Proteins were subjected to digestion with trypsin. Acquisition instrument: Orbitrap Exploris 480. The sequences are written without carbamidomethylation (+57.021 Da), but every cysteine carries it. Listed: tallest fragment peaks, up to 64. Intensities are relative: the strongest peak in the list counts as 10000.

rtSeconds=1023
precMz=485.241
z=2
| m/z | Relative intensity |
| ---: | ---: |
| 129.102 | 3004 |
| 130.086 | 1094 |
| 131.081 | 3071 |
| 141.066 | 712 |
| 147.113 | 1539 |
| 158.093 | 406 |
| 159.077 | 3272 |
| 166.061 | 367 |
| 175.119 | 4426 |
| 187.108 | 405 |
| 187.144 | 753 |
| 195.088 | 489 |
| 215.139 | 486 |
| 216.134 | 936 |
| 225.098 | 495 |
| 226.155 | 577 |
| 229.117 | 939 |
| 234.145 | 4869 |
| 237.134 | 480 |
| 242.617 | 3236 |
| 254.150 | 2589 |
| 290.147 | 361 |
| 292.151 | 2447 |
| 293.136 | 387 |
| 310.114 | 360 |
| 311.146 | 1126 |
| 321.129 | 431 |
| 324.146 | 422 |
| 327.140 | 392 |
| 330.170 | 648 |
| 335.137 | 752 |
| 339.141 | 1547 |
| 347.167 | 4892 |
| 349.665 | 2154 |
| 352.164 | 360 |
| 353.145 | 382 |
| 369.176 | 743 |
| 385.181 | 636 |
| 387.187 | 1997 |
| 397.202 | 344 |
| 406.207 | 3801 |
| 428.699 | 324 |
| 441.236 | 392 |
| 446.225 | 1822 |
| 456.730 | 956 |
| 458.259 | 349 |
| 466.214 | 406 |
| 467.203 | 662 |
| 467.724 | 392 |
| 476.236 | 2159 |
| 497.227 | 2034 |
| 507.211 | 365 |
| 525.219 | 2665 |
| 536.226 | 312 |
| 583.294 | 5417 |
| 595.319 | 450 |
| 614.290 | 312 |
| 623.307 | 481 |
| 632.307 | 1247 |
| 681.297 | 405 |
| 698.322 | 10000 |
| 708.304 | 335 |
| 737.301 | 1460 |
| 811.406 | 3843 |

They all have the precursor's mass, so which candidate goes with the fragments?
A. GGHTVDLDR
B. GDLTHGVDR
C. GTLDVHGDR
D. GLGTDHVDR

The answer is GTLDVHGDR, option C.

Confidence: firm, 99%
Fragment assignments:
| m/z | ion |
|---|---|
| 131.081 | a2 |
| 141.066 | b2-18 |
| 158.093 | y1-17 |
| 159.077 | b2 |
| 175.119 | y1 |
| 187.144 | int TL-28 |
| 195.088 | int HG |
| 215.139 | int TL |
| 229.117 | int LD |
| 237.134 | int VH |
| 242.617 | y4^2 |
| 254.150 | b3-18 |
| 290.147 | y2 |
| 292.151 | y5^2 |
| 310.114 | int HGD |
| 347.167 | y3 |
| 349.665 | y6^2 |
| 352.164 | int DVH |
| 369.176 | b4-18 |
| 387.187 | b4 |
| 397.202 | y7-18^2 |
| 406.207 | y7^2 |
| 456.730 | y8^2 |
| 466.214 | y4-18 |
| 467.203 | y4-17 |
| 476.236 | prec-18^2 |
| 583.294 | y5 |
| 681.297 | y6-17 |
| 698.322 | y6 |
| 811.406 | y7 |
Probably mixed in: GGSHWPDSK/2 at m/z 485.72, with y1 147.113, y2 234.145, b4 339.141, y4 446.225, b5 525.219, y5 632.307, b7 737.301